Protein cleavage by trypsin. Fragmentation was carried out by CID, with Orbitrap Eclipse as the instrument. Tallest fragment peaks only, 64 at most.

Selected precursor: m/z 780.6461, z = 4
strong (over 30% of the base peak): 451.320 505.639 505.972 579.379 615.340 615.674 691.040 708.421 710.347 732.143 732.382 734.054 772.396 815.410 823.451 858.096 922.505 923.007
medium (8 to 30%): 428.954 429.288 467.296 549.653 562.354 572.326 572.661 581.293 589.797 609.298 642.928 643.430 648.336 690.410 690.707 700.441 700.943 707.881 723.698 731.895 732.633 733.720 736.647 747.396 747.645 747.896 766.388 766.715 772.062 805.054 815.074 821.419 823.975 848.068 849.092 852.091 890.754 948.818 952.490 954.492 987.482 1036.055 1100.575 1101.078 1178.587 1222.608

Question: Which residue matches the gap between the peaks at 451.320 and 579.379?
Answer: They sit 128.059 apart, and that matches glutamine (Q) (residue mass 128.059).

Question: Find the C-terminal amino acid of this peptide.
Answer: Lysine, symbol K.

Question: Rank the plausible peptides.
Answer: {"[TMTpro]-K[TMTpro]K[TMTpro]DDDMS[Phospho]EPEEDEQK[TMTpro]": "secure"}

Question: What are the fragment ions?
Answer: b3 3+ 428.95, b3 3+ isotope 429.29, y1 451.32, b4 3+ 467.30, b5 3+ 505.64, b5 3+ isotope 505.97, y2-NH3 562.35, y2 579.38, y7 2+ 589.80, b3 2+ 642.93, b3 2+ isotope 643.43, y3-H2O 690.41, b4 2+ 700.44, b4 2+ isotope 700.94, y3 708.42, y4 823.45, b8-H3PO4 2+ 922.51, b8-H3PO4 2+ isotope 923.01, y5 952.49, y7 1178.59

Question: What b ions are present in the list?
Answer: b3, b4 and b5.

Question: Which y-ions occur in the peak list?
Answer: y1, y2, y3, y4, y5 and y7.